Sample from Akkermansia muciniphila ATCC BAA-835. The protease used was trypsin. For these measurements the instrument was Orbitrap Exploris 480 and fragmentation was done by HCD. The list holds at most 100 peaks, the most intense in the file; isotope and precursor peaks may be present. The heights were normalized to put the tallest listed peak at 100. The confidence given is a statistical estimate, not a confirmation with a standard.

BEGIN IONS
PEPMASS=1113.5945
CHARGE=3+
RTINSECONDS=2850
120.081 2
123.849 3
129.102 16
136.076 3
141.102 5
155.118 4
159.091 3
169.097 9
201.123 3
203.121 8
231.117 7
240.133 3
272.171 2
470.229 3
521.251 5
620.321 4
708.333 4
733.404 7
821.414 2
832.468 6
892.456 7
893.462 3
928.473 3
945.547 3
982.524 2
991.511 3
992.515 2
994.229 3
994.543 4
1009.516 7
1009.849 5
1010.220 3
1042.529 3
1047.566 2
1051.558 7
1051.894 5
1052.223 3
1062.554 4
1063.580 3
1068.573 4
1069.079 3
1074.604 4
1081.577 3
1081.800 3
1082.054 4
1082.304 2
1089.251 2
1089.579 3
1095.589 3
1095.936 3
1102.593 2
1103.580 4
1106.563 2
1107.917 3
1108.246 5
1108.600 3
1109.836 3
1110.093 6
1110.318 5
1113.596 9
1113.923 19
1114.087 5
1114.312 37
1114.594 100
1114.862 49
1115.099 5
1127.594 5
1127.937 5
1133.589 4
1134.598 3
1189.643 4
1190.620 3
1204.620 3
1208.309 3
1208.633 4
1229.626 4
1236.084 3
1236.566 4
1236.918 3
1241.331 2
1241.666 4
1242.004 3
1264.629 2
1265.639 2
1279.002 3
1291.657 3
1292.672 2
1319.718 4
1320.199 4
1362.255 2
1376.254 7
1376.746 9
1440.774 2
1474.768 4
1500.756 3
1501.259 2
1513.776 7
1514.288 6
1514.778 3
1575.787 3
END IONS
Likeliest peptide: LSIPEDKVFVNIEKYGNTSAAAVAIAFDEAR
Certainty: probable, 90%
Mods: none
Calculated mass: 3337.7194 Da
Error: +12.6 ppm
Matched intensity: 10%
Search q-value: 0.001
Source protein: Beta-ketoacyl-[acyl-carrier-protein] synthase III (fabH, B2UPJ0)
Protein positions: 280-310
Taxon: Akkermansia muciniphila
Marked peaks: F immonium (120.08), Y immonium (136.08), b2 (201.12), y6 (708.33), y7 (821.41), y8 (892.46), y8 isotope (893.46), y9 (991.51), y9 isotope (992.52), y10 (1062.55), b20^2 (1103.58), prec-NH3^3 (1107.92), prec-NH3^3 isotope (1108.25), y11 (1133.59), y11 isotope (1134.60), y12 (1204.62), y13 (1291.66)